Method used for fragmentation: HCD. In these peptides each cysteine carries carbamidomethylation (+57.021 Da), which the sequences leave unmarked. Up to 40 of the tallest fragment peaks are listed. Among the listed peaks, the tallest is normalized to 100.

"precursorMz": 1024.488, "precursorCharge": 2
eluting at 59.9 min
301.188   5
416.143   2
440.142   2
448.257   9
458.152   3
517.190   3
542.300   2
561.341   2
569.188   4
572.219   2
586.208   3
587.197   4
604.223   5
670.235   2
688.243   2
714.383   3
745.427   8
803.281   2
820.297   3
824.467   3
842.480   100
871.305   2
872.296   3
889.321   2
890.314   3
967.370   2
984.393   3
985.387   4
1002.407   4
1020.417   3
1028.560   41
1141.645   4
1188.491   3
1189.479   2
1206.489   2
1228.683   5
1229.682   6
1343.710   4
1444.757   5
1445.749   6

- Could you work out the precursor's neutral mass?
  Applying (m/z − 1.00728) × 2 yields 2046.961 Da.

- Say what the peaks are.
  y3 +GPK: 301.188
y4 +F: 448.257
y5 +I: 561.341
y7 +PS: 745.427
y8 +P: 842.480
y9 +W: 1028.560
y10 +I: 1141.645
y11 +S: 1228.683
y12 +D: 1343.710
y13 +T: 1444.757
b6: 604.223
b8 +TD: 820.297
b10 +SI: 1020.417
b11 +W: 1206.489
y8-H2O: 824.467
b5-NH3: 458.152
b6-H2O: 586.208
b6-NH3: 587.197
b7-NH3: 688.243
b9-H2O: 889.321
b10-H2O: 1002.407
b11-H2O: 1188.491
b11-NH3: 1189.479
int. DGNE: 416.143
int. PPSIF: 542.300
y11 13C: 1229.682
y13 13C: 1445.749

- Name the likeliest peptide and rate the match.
  STDGNETDSIWPPSIFGPK
Estimated confidence: near certain

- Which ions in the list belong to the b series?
  b6, b8, b10 and b11.

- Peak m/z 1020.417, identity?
  m/z 1020.417 corresponds to b10, i.e. the first 10 residues (STDGNETDSI), charge 1+.

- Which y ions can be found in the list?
  y3, y4, y5, y7, y8, y9, y10, y11, y12 and y13.